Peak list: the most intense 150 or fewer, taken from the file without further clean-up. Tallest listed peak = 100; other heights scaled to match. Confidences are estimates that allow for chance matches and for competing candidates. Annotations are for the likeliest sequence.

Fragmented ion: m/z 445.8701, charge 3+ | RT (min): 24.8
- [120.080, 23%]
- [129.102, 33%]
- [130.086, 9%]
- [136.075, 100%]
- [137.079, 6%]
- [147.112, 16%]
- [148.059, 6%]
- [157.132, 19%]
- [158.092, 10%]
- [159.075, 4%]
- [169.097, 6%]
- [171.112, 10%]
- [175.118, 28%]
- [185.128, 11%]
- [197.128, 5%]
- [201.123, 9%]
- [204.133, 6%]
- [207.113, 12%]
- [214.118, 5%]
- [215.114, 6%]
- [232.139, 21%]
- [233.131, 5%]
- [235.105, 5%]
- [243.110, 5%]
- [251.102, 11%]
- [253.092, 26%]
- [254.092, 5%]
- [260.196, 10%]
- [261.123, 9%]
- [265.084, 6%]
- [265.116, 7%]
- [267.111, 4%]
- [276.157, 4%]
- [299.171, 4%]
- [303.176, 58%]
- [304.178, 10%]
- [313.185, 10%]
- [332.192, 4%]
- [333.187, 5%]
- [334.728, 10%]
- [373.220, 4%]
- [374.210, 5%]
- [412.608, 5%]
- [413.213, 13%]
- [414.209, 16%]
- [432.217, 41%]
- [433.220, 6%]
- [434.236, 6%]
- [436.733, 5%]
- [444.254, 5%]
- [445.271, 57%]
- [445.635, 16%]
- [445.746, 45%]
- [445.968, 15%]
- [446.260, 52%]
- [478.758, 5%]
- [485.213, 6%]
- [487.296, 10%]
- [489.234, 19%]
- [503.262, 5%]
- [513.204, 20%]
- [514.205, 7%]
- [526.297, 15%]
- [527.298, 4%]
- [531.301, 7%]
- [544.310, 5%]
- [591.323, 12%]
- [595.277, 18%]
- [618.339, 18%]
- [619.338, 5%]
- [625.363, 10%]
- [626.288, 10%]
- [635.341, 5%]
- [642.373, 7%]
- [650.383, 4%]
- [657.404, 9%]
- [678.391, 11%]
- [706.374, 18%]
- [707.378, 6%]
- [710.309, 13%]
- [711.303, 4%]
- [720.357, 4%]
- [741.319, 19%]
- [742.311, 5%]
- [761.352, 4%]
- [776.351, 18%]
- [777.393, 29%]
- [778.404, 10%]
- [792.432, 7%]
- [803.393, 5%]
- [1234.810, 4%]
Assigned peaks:
ion	m/z
y(1)	175.12
y(2)	232.14
y(3)	303.18
y(4)	432.22
y(5)	595.28
y(6)	710.31
b(2)	253.09
b(4)	513.20
b(5)	626.29
b(6)	741.32
y(1)-NH3	158.09
y(2)-NH3	215.11
y(4)-H2O	414.21
y(8)-NH3 2+	485.21
int PY	261.12
int PYID	489.23
imm Y	136.08
imm Y M+1	137.08
b(2) M+1	254.09
y(3) M+1	304.18
y(4) M+1	433.22
b(4) M+1	514.21
ID: DHPYIDYEAGR
P(correct): 99%
Intensity explained: 38%
Backbone bonds with an ion: 8 of 10
Residues whose order the peaks leave open: D1-H2, P3-Y4

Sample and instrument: Derived from Caenorhabditis elegans. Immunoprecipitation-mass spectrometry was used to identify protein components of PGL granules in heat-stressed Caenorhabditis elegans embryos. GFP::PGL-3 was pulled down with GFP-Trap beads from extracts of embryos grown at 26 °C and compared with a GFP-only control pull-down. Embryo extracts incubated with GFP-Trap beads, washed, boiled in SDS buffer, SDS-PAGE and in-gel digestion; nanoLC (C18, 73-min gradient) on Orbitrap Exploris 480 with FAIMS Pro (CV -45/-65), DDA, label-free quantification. Experimental condition: material: embryos; treatment: heat stress (26 °C); extract: GFP-Trap immunoprecipitation. Digestion enzyme: trypsin. The mass spectrometer used was Orbitrap Exploris 480, with HCD as the fragmentation method.